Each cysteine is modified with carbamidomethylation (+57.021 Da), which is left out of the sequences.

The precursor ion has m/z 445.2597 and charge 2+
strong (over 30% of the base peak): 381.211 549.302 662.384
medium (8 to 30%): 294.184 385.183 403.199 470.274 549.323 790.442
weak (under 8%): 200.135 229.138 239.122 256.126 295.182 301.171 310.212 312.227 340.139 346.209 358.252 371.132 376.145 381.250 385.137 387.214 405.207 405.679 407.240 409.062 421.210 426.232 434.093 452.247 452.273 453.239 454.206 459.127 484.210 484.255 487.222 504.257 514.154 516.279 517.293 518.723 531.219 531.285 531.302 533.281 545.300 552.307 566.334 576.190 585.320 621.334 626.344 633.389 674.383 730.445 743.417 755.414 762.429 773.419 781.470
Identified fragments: 294.184 [y2]; 381.211 [y3]; 452.247 [y4]; 549.302 [y5]; 662.384 [y6]; 790.442 [y7]; 531.285 [y5-H2O]; 773.419 [y7-NH3]; 387.214 [y7-NH3++]; 256.126 [internal PAS]
Best match: VQIPASFK
Match confidence: 0.99
PTMs: none | Calculated mass: 888.5069 Da | Precursor error: -2.3 ppm | Explained intensity: 47% | Bonds covered: 6 of 7 | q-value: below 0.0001 | Observed mass: 888.505 Da | Order taken from the database: F7-K8

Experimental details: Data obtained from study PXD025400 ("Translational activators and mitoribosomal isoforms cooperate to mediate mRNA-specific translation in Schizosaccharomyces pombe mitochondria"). The specimen is from Schizosaccharomyces pombe 927. Conditions of this sample: material: mitochondria; extract: anti-cMyc immunoprecipitate. For digestion, trypsin was used. The data come from timsTOF Pro.